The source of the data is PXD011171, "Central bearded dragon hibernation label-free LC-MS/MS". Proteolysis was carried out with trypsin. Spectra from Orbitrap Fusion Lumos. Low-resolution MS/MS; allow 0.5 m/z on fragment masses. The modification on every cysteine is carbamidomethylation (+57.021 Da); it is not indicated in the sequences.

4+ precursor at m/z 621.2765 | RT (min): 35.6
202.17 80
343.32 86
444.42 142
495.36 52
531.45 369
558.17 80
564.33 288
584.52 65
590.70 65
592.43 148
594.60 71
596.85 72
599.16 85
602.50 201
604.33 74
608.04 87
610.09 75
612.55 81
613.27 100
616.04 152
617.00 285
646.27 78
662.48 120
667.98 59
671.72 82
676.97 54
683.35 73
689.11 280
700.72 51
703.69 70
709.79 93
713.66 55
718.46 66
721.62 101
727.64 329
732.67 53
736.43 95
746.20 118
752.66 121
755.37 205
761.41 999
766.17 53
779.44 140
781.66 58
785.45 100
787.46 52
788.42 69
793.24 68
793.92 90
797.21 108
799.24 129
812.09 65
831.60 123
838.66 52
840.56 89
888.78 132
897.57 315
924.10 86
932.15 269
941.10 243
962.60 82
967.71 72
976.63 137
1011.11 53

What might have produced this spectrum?
SNTDEMDSRVRDTGNDSASTAPR (99%)

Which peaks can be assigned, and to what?
202.17 -> b2 | 343.32 -> y3 | 444.42 -> y4 | 531.45 -> y5 | 564.33 -> y16^3 | 584.52 -> y6-H2O | 602.50 -> y6 | 617.00 -> p-H2O^4 | 727.64 -> y20^3 | 761.41 -> y21^3 | 787.46 -> y8-NH3 | 897.57 -> b16^2 | 932.15 -> b17-H2O^2 | 941.10 -> b17^2 | 967.71 -> b18-H2O^2 | 976.63 -> b18^2 | 1011.11 -> b19-H2O^2

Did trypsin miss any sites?
2 (after R9 and R11).